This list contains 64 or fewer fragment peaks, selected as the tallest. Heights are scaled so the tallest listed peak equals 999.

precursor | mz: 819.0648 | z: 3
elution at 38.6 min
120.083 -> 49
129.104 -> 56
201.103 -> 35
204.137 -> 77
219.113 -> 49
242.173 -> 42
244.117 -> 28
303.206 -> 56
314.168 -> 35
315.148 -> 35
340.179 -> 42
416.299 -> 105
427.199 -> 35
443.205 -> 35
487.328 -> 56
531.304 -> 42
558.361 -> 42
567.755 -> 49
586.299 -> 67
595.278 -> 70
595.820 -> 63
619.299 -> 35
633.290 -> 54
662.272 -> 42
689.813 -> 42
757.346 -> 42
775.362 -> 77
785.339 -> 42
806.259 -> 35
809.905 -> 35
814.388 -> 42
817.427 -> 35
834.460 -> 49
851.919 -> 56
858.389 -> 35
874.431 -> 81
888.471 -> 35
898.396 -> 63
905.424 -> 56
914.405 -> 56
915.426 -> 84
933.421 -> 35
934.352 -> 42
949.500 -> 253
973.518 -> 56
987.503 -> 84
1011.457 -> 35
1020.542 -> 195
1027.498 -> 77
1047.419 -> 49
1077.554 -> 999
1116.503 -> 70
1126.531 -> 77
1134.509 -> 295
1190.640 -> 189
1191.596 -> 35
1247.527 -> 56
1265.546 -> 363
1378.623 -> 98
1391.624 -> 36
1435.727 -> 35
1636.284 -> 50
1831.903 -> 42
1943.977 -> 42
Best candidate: AFLKAGDSDGDGMIGADEFAALVKG (prob. 99%)
Modifications: none | Formula: C107H167N27O37S | Protein: Parvalbumin (LOC127373137, A0A8P4KNJ2) | Position in protein: 96-120
Interpreted peaks:
y2	204.137
y3	303.206
y5	487.328
y6	558.361
y8	834.460
y9	949.500
y10	1020.542
y11	1077.554
y12	1190.640
y12^2+	595.820
b2	219.113
b9	905.424
b12	1134.509
b12^2+	567.755
b13	1265.546
b14	1378.623
b14^2+	689.813
b23^2+	1126.531
b2-H2O	201.103
b12-H2O	1116.503
b13-H2O	1247.527
b21-H2O^2+	1011.457
imm(F)	120.083

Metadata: The sample was taken from Dicentrarchus labrax. Recorded for this sample: run type: pooled QC. The peptides come from proteins digested with trypsin. These spectra were measured on TripleTOF 5600.